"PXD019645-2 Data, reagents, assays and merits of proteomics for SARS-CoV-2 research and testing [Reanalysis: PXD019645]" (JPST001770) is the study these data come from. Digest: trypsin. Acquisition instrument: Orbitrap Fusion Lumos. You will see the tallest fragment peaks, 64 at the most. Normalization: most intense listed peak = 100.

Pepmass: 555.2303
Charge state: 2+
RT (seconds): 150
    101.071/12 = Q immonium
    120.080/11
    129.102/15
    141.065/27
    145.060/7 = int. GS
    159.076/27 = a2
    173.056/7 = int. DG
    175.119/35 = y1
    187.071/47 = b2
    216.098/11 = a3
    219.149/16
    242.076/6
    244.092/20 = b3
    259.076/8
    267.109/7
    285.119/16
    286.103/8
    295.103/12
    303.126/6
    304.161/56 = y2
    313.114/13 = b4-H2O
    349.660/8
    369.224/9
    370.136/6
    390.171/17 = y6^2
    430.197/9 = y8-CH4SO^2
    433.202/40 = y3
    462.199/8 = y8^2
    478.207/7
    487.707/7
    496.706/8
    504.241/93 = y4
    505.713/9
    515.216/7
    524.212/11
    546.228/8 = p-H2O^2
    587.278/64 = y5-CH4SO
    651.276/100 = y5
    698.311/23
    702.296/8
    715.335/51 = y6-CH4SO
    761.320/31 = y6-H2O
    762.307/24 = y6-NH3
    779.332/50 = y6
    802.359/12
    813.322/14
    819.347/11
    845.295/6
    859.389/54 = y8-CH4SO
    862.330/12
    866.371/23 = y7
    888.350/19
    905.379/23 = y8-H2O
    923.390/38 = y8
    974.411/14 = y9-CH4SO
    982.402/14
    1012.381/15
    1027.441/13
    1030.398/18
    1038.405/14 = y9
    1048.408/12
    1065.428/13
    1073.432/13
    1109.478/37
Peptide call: ADGSQM(+15.99)AEER, 99%
Mods: oxidation on M6
Chemical formula: C41H68N14O20S
Calculated mass: 1108.4455 Da
Precursor error: +0.5 ppm
Intensity explained: 67%
Cleavages seen: 9 of 9
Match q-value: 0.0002
Precursor neutral mass: 1108.446 Da
Stretches of unproven order: none